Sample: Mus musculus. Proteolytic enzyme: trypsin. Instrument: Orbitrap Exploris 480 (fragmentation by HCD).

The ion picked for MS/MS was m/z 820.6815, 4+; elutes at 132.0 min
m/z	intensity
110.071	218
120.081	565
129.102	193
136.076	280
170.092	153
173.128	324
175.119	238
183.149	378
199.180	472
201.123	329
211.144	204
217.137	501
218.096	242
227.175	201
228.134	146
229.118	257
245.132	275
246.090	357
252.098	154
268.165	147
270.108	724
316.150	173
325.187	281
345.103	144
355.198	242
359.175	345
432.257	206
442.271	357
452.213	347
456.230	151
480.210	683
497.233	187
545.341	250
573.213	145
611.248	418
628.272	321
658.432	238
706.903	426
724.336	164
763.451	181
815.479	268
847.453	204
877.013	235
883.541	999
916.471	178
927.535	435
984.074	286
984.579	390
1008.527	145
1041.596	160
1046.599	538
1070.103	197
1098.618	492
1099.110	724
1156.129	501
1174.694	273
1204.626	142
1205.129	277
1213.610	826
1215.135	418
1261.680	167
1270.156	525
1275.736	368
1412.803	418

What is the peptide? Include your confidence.
DGPLNMILDDGGDLTNLIHTKYPQLLSGIR (prob. 99%)

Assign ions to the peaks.
175.12 -> y1 | 432.26 -> y4 | 545.34 -> y5 | 658.43 -> y6 | 883.54 -> y8 | 442.27 -> y8²⁺ | 1046.60 -> y9 | 1174.69 -> y10 | 1275.74 -> y11 | 1412.80 -> y12 | 706.90 -> y12²⁺ | 763.45 -> y13²⁺ | 877.01 -> y15²⁺ | 927.54 -> y16²⁺ | 984.07 -> y17²⁺ | 1041.60 -> y18²⁺ | 1070.10 -> y19²⁺ | 1098.62 -> y20²⁺ | 1156.13 -> y21²⁺ | 1270.16 -> y23²⁺ | 270.11 -> b3 | 497.23 -> b5 | 628.27 -> b6 | 1204.63 -> y22-H2O²⁺ | 1205.13 -> y22-NH3²⁺ | 1261.68 -> y23-NH3²⁺ | 252.10 -> b3-H2O | 480.21 -> b5-NH3 | 611.25 -> b6-NH3 | 724.34 -> b7-NH3 | 173.13 -> int LS-CO | 183.15 -> int PL-CO | 199.18 -> int IL-CO | 201.12 -> int LS | 211.14 -> int PL | 217.14 -> int MI-CO | 218.10 -> int NM-CO | 227.18 -> int IL | 228.13 -> int LN | 229.12 -> int LD | 245.13 -> int MI | 246.09 -> int NM | 268.17 -> int GPL | 325.19 -> int PLN | 345.10 -> int DDGG | 359.18 -> int LNM | 456.23 -> int PLNM | 110.07 -> imm H | 136.08 -> imm Y | 984.58 -> y17²⁺ M+1 | 1099.11 -> y20²⁺ M+1

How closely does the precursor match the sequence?
Error 0.0 ppm vs. calculated m/z 820.6815.

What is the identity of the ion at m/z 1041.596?
The peak at m/z 1041.596 comes from y18²⁺, that is, the last 18 residues (DLTNLIHTKYPQLLSGIR), charge 2+.

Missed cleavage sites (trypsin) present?
The missed-cleavage count is 1, with no cut after K21.

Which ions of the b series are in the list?
b3, b5 and b6.